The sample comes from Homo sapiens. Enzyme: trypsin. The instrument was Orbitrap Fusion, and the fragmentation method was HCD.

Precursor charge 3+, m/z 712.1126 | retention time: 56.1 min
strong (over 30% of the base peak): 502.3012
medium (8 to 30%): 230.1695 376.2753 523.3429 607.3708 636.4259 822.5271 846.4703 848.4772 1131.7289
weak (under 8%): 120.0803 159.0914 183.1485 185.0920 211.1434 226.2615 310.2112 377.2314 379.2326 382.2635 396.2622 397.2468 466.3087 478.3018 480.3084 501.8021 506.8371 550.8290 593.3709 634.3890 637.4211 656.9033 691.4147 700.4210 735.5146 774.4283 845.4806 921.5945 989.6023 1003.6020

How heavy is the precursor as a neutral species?
2133.316 Da, which is the difference m/z − 1.00728 multiplied by 3.

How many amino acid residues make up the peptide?
It has 13 residues.

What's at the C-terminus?
It is lysine (K).

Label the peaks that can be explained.
- 376.2753: y1
- 523.3429: y2
- 636.4259: y3
- 822.5271: y5
- 921.5945: y6
- 1131.7289: y8
- 396.2622: b3²⁺
- 1003.6020: b5
- 502.3012: b5²⁺
- 550.8290: b6²⁺
- 607.3708: b7²⁺
- 656.9033: b8²⁺
- 700.4210: b9²⁺
- 691.4147: b9-H2O²⁺
- 183.1485: int PI-CO
- 211.1434: int PI
- 310.2112: int PIV
- 397.2468: int PIVS
- 120.0803: immonium F
- 230.1695: whole tag

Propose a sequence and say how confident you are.
[+229.1629]-FGK[+229.1629]PDPIVSVIFK[+229.1629] (99%)

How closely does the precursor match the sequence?
From the calculated m/z, 712.1130, an error of -0.5 ppm follows.